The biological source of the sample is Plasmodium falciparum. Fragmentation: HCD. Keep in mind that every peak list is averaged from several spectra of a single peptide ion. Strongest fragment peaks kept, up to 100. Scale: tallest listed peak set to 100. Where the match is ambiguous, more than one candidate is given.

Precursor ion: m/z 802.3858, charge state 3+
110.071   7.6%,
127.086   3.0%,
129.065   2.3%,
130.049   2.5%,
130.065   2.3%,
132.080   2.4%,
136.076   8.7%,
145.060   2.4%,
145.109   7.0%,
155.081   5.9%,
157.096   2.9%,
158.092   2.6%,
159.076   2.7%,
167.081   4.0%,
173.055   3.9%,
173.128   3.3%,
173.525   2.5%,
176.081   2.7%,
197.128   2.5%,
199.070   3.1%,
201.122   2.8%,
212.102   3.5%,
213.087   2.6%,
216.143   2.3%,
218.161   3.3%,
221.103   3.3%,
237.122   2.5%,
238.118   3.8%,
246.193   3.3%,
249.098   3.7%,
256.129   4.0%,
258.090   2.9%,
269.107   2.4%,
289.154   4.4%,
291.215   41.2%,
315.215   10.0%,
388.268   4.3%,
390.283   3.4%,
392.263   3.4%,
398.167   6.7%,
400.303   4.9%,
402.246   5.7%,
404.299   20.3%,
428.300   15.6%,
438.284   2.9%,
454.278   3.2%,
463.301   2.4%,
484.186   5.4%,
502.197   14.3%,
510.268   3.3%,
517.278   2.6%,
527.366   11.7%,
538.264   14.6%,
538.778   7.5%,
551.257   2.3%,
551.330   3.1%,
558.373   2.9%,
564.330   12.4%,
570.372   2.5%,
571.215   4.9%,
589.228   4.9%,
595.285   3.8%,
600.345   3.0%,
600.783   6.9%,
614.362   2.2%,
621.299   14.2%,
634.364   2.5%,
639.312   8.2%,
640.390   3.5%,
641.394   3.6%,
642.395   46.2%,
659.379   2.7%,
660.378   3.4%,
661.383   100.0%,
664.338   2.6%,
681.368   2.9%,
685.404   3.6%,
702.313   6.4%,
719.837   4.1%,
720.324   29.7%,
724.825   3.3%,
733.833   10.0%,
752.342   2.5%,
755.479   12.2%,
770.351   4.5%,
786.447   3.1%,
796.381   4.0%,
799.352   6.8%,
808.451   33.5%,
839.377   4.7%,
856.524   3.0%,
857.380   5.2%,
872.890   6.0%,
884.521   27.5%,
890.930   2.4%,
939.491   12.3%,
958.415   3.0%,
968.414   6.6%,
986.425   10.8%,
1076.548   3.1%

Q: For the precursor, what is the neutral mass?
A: Multiplying (m/z − 1.00728) by 3 gives a neutral mass of 2404.136 Da.

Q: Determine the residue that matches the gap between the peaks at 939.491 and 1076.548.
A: Delta = 137.057; match: histidine (H) (residue mass 137.059).

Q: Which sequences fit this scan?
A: (itraq4)-TYETMSEITEHMFPC(cam)IK(itraq4) [very high, 99%]

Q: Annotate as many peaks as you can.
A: 291.215 (y1); 404.299 (y2); 564.330 (y3); 661.383 (y4); 808.451 (y5); 939.491 (y6); 1076.548 (y7); 538.778 (y7++); 538.264 (b3); 639.312 (b4); 770.351 (b5); 857.380 (b6); 986.425 (b7); 733.833 (b11++); 799.352 (b12++); 872.890 (b13++); 621.299 (b4-H2O); 752.342 (b5-H2O); 839.377 (b6-H2O); 968.414 (b7-H2O); 724.825 (b11-H2O++); 218.161 (a1); 510.268 (a3); 796.381 (parent-H2O+++); 258.090 (int PC(cam)); 269.107 (int HM); 110.071 (imm H); 136.076 (imm Y); 145.109 (tag ion)

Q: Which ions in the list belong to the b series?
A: b3, b4, b5, b6, b7, b11, b12 and b13.

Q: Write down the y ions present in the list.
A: y1, y2, y3, y4, y5, y6 and y7.